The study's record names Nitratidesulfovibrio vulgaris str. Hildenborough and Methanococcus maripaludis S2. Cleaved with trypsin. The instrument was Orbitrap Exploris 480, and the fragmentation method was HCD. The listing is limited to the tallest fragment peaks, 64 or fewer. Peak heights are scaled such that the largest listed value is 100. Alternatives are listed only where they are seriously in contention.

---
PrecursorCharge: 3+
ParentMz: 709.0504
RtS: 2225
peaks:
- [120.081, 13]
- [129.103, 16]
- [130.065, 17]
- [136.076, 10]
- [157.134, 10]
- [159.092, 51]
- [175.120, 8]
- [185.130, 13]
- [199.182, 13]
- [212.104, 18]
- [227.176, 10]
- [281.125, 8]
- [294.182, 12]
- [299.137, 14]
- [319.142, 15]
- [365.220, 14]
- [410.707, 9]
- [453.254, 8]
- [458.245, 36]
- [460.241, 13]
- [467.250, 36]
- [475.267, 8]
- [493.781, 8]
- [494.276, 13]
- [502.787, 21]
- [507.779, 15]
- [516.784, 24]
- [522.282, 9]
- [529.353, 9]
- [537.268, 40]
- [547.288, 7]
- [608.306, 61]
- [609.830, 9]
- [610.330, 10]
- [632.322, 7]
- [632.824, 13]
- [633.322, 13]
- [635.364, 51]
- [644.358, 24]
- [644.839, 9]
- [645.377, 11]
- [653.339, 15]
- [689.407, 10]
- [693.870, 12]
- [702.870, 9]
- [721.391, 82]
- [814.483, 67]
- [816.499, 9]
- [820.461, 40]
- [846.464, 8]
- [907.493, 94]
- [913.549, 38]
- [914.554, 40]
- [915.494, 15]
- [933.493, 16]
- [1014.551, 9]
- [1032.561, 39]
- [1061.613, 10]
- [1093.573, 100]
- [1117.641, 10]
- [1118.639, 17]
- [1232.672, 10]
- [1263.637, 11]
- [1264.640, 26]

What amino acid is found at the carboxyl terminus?
Residue: lysine (K).

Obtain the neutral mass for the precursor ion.
The neutral mass is 2124.129 Da, from (m/z − 1.00728) × 3.

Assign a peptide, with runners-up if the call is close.
AKHNALPNSVWSVLAGDAFK
Assignment confidence: 0.99

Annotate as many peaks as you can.
120.081 -> F immonium, 129.103 -> y1-H2O, 157.134 -> int(AL-CO), 159.092 -> W immonium, 185.130 -> int(AL), 212.104 -> int(PN), 281.125 -> int(PNS-H2O), 294.182 -> y2, 299.137 -> int(PNS), 365.220 -> y3, 458.245 -> b9-H2O 2+, 467.250 -> b9 2+, 507.779 -> b10-H2O 2+, 516.784 -> b10 2+, 522.282 -> b5, 537.268 -> y5, 547.288 -> y10 2+, 608.306 -> y6, 609.830 -> b11 2+, 610.330 -> b11 2+ isotope, 635.364 -> b6, 653.339 -> b12 2+, 693.870 -> b13-H2O 2+, 702.870 -> b13 2+, 721.391 -> y7, 820.461 -> y8, 846.464 -> b8, 907.493 -> y9, 933.493 -> b9, 1014.551 -> b10-H2O, 1032.561 -> b10, 1093.573 -> y10